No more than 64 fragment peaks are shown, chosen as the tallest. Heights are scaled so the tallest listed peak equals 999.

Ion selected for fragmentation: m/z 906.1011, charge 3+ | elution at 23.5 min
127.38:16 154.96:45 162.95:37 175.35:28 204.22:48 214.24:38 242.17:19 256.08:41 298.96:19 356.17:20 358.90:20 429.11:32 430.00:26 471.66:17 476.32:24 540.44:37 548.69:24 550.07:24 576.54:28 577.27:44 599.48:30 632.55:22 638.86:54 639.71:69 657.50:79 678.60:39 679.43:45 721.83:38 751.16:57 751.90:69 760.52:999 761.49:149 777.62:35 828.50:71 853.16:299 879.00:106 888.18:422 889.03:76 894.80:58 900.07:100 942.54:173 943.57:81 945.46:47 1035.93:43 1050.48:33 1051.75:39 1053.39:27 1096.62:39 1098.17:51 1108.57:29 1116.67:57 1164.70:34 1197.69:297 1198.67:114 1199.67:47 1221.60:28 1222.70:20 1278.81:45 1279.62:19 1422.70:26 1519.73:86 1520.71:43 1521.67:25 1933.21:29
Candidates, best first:
#1 KSTGQLNVNPGTPGSGGGGGGSGNTTTAER - fairly confident, 90%
Mods: none; Formula: C107H178N38O45; Error: +0.2 ppm; Explained intensity: 59%; Protein match: Protein furry homolog (Fry, E9Q8I9); Protein positions: 1954-1983; Species: Mus musculus; Observed mass: 2715.281 Da; Order taken from the database: K1-L6, N7-V8, P10-G11, G14-S15, G20-T25, T27-R30
Assigned peaks:
476.32	y4
577.27	y5
1050.48	y11
1164.70	y13
1221.60	y14
639.71	y15^2
1422.70	y17
1519.73	y18
760.52	y18^2
888.18	y21^2
1051.75	y24^2
828.50	b8
942.54	b9
1096.62	b11
1197.69	b12
599.48	b12^2
879.00	y21-18^2
900.07	p-18^3
943.57	b9 M+1
1198.67	b12 M+1
1222.70	y14 M+1
1520.71	y18 M+1

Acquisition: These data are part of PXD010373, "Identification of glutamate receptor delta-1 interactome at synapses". The analysed material came from Mus musculus. Synaptic membranes from P15 brains; IP with anti-GluD1 or rabbit IgG cross-linked to protein G magnetic beads; on-bead trypsin/LysC digestion, C18 StageTip; nanoLC C18 50 cm, 100 min gradient; Orbitrap Fusion, HCD, ion trap MS/MS. Experimental condition: strain: Swiss; material: brain synaptic membrane fraction; time: postnatal day 15; extract: immunoprecipitation, on-bead tryptic digest. The protease here was trypsin. Acquired on Orbitrap Fusion Lumos with HCD. Fragments were measured at unit resolution, so match them within 0.5 m/z.